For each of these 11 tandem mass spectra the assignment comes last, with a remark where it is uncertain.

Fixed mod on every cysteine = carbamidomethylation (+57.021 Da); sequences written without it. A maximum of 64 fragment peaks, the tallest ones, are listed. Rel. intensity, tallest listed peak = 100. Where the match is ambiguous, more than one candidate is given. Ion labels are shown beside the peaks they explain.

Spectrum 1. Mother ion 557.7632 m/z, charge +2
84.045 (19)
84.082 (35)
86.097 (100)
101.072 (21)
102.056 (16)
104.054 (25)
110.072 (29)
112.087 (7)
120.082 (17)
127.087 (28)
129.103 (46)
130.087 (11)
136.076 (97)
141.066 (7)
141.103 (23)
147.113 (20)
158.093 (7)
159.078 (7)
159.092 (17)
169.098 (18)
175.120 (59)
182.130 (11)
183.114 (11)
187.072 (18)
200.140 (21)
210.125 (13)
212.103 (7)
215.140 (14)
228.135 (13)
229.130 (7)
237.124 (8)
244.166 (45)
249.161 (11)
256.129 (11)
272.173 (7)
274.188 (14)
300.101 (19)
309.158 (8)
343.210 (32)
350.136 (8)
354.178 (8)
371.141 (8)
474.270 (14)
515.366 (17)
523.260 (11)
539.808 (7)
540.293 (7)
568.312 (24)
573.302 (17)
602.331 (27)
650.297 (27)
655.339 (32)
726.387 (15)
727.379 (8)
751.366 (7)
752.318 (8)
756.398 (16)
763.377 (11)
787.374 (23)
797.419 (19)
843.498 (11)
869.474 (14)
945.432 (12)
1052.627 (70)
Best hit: unknown

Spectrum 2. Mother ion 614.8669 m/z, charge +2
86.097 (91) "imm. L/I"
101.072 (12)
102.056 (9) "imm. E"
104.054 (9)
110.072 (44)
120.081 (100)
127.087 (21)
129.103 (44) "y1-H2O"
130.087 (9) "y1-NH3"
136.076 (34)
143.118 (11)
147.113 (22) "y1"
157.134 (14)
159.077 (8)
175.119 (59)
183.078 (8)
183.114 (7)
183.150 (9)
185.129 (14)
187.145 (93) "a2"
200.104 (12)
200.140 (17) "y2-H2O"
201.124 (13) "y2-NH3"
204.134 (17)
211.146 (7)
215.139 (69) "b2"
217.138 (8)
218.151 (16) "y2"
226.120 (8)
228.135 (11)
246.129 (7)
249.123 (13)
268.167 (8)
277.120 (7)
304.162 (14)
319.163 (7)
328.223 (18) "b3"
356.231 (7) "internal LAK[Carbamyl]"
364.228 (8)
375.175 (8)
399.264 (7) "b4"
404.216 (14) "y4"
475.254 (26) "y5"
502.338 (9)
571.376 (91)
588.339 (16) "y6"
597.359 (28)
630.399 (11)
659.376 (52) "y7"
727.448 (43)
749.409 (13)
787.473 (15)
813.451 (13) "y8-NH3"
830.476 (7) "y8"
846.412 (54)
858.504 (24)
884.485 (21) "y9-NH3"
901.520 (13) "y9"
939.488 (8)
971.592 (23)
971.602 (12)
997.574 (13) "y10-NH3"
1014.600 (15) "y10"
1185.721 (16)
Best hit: TLLAK[Carbamyl]AIAGEAK, 90%
Formula: C54H97N15O17 | Calculated mass: 1227.7187 Da | Bond coverage: 9 of 11

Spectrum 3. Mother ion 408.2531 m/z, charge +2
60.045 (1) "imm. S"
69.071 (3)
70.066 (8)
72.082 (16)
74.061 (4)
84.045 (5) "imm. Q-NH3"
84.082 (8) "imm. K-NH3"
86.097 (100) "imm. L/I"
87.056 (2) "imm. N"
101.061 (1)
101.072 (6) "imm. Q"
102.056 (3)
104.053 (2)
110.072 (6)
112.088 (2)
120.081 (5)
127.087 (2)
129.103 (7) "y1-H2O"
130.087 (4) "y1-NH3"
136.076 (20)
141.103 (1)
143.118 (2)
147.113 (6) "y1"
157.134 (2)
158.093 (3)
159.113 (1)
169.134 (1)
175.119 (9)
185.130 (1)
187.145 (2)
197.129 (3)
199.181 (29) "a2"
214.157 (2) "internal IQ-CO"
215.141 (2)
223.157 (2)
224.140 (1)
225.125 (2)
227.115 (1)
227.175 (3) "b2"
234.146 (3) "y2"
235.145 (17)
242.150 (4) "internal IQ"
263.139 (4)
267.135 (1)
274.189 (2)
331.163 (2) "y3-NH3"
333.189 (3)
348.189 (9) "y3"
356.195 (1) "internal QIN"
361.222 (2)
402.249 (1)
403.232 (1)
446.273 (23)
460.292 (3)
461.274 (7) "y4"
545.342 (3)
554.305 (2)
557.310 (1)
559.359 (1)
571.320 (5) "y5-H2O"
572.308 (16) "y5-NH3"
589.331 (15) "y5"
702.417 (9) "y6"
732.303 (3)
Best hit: IIQINSK, 90%
Formula: C36H66N10O11 | Calculated mass: 814.4913 Da | Bond coverage: 6 of 6

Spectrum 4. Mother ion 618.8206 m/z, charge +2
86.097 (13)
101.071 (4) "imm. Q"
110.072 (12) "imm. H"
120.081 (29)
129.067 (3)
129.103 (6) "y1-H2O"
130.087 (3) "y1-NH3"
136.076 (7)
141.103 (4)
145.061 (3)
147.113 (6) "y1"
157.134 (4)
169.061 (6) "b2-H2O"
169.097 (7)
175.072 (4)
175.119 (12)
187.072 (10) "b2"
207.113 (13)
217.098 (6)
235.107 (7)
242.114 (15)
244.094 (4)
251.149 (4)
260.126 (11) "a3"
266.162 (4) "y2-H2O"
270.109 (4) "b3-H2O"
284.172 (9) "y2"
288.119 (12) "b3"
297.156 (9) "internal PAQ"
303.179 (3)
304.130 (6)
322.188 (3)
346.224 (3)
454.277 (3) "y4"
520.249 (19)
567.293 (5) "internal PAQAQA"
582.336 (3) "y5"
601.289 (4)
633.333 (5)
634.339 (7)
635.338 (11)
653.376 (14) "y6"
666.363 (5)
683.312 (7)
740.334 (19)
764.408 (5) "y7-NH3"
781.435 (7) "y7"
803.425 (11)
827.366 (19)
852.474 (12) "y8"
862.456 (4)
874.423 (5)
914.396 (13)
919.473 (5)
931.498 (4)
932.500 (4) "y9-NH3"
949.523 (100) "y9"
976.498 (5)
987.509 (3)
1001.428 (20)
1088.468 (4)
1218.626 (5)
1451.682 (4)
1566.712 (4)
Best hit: [Formyl]-SATPAQAQAVHK, 65% / S[Formyl]ATPAQAQAVHK, 25%

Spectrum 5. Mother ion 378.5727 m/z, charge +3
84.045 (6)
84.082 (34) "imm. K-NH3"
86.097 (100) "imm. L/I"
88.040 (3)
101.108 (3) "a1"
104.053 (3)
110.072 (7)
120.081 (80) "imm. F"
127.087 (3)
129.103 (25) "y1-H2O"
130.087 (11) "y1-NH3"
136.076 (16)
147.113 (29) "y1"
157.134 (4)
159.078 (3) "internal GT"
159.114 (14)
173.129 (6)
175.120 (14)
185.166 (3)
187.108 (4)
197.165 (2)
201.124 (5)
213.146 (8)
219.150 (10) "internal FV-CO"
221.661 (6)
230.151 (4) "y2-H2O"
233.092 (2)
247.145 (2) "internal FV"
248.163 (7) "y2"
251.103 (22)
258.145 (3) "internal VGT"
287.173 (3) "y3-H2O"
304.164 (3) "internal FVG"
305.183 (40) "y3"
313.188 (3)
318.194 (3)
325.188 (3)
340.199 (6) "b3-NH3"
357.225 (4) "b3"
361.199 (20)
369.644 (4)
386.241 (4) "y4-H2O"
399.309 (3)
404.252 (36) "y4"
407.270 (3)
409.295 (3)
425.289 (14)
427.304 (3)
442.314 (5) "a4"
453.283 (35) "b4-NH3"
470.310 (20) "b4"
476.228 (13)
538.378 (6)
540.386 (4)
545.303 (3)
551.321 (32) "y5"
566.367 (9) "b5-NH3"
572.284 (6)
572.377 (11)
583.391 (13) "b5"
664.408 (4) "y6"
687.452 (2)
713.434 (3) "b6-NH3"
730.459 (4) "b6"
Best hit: KGK[Carbamyl]ILFVGTK, 60% / K[Carbamyl]GKILFVGTK, 25%

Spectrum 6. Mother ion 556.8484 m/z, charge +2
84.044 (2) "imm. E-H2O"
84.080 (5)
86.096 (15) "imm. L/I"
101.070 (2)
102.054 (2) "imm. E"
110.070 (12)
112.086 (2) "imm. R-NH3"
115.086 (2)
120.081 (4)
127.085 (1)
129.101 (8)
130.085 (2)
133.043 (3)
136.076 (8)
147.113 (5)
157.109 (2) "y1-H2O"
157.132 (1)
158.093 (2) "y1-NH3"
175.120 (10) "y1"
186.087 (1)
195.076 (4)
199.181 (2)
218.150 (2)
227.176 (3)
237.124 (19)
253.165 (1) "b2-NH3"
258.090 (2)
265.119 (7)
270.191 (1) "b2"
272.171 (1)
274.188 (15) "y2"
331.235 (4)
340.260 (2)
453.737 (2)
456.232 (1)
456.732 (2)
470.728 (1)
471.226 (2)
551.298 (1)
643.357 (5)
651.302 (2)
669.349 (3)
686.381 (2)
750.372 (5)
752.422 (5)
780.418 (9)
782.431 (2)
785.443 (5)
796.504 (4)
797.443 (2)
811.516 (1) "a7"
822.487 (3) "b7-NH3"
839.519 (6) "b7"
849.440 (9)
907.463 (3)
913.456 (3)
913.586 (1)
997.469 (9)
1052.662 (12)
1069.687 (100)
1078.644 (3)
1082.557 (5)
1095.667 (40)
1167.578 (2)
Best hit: RLVLGK[Carbamyl]EVR, 35% / anything else, 65%

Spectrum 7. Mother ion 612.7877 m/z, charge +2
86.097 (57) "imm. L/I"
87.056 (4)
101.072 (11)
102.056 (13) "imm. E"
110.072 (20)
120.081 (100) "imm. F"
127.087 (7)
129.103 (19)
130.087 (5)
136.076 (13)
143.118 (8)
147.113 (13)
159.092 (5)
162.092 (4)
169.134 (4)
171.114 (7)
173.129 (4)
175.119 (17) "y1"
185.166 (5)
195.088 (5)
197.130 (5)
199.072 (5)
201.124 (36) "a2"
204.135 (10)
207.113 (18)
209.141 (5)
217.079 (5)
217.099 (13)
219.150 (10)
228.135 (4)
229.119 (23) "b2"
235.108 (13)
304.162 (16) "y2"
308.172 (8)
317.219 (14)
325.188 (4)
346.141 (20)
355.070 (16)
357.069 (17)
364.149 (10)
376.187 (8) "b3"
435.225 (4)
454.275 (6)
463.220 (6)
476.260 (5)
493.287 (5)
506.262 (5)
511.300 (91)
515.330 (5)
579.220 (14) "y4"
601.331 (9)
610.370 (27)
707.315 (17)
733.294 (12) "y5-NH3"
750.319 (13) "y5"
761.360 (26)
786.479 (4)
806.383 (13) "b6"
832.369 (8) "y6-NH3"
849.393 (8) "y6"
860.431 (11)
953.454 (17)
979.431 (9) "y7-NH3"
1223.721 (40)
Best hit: DLFVK[Carbamyl]CDER, 90%
Formula: C51H81N15O18S | Calculated mass: 1223.5605 Da | Bond coverage: 7 of 8

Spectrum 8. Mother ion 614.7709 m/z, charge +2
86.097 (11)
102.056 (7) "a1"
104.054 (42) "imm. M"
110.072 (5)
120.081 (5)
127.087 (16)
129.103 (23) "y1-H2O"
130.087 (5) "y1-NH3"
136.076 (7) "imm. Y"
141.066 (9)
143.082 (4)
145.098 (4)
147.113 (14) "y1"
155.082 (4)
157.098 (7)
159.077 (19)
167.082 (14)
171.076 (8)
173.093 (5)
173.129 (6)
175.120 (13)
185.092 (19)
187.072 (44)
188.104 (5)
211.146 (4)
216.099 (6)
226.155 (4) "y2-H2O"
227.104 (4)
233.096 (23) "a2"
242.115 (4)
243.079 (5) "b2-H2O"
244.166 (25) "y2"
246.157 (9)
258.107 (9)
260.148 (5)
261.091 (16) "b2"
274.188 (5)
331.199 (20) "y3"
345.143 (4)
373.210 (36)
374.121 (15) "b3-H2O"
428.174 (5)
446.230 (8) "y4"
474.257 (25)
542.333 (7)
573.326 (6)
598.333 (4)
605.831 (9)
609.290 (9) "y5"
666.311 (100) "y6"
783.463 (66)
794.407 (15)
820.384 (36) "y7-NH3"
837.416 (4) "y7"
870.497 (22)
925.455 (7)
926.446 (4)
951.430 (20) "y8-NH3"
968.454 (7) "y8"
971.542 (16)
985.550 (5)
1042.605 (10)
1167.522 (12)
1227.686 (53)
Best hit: EMMK[Carbamyl]GYDSPK, 90%
Formula: C51H81N13O18S2 | Calculated mass: 1227.5264 Da | Bond coverage: 8 of 9

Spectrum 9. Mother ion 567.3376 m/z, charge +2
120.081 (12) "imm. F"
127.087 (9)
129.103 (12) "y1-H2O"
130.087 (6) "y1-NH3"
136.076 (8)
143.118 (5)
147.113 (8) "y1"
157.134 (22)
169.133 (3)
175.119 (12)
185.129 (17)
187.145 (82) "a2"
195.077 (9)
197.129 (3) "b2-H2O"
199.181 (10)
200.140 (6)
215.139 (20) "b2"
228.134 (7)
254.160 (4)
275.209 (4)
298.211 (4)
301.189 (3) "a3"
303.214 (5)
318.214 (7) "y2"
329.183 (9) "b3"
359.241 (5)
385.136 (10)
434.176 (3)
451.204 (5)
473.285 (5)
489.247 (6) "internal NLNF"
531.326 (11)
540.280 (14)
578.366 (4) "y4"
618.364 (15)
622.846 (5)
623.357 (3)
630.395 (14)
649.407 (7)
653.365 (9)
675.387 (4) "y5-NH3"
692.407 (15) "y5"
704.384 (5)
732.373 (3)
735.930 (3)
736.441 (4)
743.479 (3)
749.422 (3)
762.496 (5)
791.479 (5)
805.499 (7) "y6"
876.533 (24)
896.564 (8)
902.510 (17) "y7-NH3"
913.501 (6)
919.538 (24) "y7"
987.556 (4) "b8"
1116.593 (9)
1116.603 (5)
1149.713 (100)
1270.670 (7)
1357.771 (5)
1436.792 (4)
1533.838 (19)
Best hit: TLNLNFIK[Carbamyl]K, 90%
Formula: C52H88N14O14 | Calculated mass: 1132.6604 Da | Bond coverage: 6 of 8

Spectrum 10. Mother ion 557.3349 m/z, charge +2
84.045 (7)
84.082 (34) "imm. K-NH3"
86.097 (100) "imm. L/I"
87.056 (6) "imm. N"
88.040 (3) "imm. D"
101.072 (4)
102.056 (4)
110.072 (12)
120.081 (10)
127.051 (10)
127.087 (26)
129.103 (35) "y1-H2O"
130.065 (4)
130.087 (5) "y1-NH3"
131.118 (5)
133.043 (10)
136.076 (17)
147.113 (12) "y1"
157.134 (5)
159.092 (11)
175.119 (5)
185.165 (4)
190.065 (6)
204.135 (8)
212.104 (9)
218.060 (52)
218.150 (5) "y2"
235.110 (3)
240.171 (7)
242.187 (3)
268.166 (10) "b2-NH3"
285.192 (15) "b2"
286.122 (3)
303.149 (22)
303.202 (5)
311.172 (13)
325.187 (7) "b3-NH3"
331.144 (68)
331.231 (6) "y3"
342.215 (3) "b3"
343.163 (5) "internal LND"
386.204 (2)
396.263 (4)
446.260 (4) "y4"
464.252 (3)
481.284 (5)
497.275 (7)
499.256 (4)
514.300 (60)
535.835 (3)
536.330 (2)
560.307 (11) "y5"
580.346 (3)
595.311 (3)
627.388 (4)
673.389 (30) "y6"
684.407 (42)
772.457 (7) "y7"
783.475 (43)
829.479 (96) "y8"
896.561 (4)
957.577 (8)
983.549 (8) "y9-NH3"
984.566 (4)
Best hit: LK[Carbamyl]GVLNDLAK, 85% / anything else, 15%
Formula: C49H88N14O15 | Calculated mass: 1112.6554 Da | Bond coverage: 8 of 9

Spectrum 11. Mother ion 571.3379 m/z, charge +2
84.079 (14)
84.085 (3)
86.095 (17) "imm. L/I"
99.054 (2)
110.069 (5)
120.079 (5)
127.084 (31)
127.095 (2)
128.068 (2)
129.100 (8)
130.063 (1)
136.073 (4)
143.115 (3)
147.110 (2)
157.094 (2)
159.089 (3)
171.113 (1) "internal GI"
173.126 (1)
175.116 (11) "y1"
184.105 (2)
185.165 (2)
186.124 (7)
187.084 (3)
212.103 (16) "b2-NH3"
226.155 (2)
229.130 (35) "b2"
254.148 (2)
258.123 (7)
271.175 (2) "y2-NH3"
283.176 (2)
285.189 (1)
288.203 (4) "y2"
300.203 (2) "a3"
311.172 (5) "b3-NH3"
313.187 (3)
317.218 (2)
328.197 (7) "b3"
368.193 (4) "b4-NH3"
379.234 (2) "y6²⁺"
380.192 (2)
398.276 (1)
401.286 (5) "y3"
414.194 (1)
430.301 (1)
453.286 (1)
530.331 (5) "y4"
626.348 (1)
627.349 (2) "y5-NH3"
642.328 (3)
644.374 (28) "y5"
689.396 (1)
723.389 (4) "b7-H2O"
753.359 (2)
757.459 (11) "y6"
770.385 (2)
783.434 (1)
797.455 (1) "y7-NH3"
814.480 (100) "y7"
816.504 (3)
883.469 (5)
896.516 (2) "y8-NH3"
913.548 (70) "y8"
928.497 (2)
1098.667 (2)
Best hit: GK[Carbamyl]VGINELLR, 85% / anything else, 15%
Formula: C49H88N16O15 | Calculated mass: 1140.6615 Da | Bond coverage: 8 of 9

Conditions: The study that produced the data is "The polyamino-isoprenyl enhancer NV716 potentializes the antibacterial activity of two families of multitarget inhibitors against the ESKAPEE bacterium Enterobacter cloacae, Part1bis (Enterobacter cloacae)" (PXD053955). Sample from Enterobacter cloacae. Proteins were subjected to digestion with trypsin. The experiment used Q Exactive Plus as its mass spectrometer. Where isotope peaks gave a fragment's charge, it was converted to its singly charged m/z.